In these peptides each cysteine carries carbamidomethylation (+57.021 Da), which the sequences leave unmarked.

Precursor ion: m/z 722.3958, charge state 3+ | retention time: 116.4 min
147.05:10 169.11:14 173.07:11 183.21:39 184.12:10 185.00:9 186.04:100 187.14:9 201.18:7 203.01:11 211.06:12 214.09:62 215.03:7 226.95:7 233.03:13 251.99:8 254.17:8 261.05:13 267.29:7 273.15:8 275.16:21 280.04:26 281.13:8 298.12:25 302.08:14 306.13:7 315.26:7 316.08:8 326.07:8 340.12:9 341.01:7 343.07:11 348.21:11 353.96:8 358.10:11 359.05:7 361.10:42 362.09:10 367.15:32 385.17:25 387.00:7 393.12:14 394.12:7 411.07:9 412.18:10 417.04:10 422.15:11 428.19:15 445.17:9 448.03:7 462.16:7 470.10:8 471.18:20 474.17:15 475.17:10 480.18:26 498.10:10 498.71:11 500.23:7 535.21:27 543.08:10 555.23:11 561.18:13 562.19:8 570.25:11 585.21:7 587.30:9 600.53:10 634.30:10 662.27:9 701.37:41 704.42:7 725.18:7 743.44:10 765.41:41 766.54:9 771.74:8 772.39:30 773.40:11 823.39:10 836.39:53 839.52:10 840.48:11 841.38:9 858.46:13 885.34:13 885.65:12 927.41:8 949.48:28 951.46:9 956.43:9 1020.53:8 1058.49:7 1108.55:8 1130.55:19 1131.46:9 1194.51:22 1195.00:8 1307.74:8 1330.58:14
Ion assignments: 147.05 -> y1, 186.04 -> a2, 201.18 -> y2-NH3, 214.09 -> b2, 275.16 -> y3, 361.10 -> b3, 362.09 -> b3+i, 422.15 -> y4, 474.17 -> b4, 535.21 -> y5, 561.18 -> b5, 634.30 -> y6, 701.37 -> b14^2, 743.44 -> a7, 765.41 -> y7, 836.39 -> y8, 858.46 -> b8, 949.48 -> y9, 1020.53 -> y10, 1058.49 -> b10, 1194.51 -> y12, 1307.74 -> y13
Match: NVFISPLSISSALAMVLM[Oxidation]GAK
Match probability: 50%
Alternatives: NVFISPLSLSSALAMVLM[Oxidation]GAK (50%)
These differ only by I and L, which have the same mass.
Neutral mass: 2164.166 Da

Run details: Digestion enzyme: trypsin. Peptide fragmentation: HCD. Fragments were measured at unit resolution, so match them within 0.5 m/z.